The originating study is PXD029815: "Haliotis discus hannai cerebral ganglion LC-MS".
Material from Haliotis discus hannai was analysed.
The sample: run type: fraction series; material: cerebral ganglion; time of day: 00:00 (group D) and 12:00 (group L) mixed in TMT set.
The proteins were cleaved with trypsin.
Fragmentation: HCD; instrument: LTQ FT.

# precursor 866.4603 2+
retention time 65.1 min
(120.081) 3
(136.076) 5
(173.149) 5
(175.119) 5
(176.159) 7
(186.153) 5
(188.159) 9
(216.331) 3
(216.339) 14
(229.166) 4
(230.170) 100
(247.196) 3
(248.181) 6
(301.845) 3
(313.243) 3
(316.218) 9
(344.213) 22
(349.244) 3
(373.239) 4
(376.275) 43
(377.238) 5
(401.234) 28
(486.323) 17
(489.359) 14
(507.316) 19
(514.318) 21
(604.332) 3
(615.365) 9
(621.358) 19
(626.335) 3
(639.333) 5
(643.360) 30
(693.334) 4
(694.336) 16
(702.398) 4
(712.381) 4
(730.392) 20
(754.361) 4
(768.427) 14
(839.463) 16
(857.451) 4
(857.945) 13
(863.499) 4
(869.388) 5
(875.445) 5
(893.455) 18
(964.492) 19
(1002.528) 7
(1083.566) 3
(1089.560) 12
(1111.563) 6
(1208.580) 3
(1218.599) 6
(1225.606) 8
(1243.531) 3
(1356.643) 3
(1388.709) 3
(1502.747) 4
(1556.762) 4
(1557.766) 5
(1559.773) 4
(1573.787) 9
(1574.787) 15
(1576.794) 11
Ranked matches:
- [TMT6plex]-NGLESYAFNMK[TMT6plex] [99%]
Calculated monoisotopic mass: 1730.9067 Da; Precursor error: -0.4 ppm; Share of listed intensity explained: 73%; Backbone bonds with an ion: 10 of 10; Residues whose order the peaks leave open: none
Fragment matches: 230.17 tag ion; 376.28 y1; 643.36 b4; 401.23 b2; 344.21 b1; 514.32 b3; 730.39 b5; 507.32 y2; 964.49 b7; 621.36 y3; 893.46 b6; 486.32 a3; 839.46 y5; 768.43 y4; 857.95 prec-NH3²⁺; 1089.56 y7; 316.22 a1; 615.37 a4; 1225.61 b9; 1002.53 y6; 1218.60 y8; 1111.56 b8; 875.45 b6-H2O; 136.08 imm Y; 702.40 a5; 712.38 b5-H2O; 373.24 a2; 857.45 prec-H2O²⁺; 604.33 y3-NH3; 120.08 imm F; 1208.58 b9-NH3; 1356.64 b10; 626.34 b4-NH3; 1083.57 a8; 1388.71 y10